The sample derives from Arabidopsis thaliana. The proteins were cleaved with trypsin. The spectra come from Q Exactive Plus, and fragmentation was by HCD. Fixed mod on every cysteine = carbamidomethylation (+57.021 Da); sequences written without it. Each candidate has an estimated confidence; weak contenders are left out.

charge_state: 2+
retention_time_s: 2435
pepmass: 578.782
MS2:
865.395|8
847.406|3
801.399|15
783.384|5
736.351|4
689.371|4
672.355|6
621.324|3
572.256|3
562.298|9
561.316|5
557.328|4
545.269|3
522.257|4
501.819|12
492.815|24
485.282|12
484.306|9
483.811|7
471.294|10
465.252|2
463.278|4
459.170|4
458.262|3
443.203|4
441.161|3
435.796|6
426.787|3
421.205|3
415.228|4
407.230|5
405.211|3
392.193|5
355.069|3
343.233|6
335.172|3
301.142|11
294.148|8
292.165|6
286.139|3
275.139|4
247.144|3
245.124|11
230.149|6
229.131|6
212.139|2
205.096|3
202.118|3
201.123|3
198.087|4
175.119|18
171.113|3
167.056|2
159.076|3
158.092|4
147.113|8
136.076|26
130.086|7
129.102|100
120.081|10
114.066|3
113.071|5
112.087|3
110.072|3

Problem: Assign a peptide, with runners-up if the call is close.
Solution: YKEDVDLM[Oxidation]K (prob. 99%)

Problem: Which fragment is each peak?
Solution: 129.102: y1-H2O+, 136.076: imm. Y, 801.399: y7-CH4SO+, 294.148: y2+, 865.395: y7+, 147.113: y1+, 130.086: y1-NH3+, 672.355: y6-CH4SO+, 292.165: b2+, 343.233: y3-CH4SO+, 230.149: y2-CH4SO+, 407.230: y3+, 557.328: y5-CH4SO+, 736.351: y6+, 275.139: b2-NH3+, 522.257: y4+, 421.205: b3+, 621.324: y5+, 458.262: y4-CH4SO+